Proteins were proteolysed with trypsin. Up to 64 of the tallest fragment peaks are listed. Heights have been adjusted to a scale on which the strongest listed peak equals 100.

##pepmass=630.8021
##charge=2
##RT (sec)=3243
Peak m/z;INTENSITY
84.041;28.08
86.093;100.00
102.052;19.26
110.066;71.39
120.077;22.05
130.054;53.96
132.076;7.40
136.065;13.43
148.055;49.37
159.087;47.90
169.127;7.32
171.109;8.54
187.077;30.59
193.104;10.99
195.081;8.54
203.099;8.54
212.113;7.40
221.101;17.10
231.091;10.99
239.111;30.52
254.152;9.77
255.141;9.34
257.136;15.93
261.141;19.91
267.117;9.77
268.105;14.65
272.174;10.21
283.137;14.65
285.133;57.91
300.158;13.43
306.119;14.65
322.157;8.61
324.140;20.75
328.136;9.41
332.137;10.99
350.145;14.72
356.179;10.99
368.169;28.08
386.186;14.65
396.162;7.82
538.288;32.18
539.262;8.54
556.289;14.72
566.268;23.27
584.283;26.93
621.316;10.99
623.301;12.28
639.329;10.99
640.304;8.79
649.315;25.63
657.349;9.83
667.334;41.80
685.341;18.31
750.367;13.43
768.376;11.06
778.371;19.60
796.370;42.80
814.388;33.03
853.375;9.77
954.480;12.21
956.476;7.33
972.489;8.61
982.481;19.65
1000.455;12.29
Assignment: EGIFHTEWLE - 99%
Modified residues: none
Monoisotopic mass: 1259.5823 Da
Mass error: +5.9 ppm
Matched intensity: 34%
Cleavages seen: 8 of 9
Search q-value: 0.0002
Precursor neutral mass: 1259.590 Da
Ions assigned: 130.05 (y1-H2O), 148.06 (y1), 796.37 (b7-H2O), 667.33 (b6-H2O), 814.39 (b7), 187.08 (b2), 368.17 (FHT-H2O internal), 584.28 (b5), 566.27 (y9 2+), 261.14 (y2), 102.05 (a1), 685.34 (b6), 556.29 (a5), 386.19 (FHT internal), 300.16 (b3), 1000.46 (b8)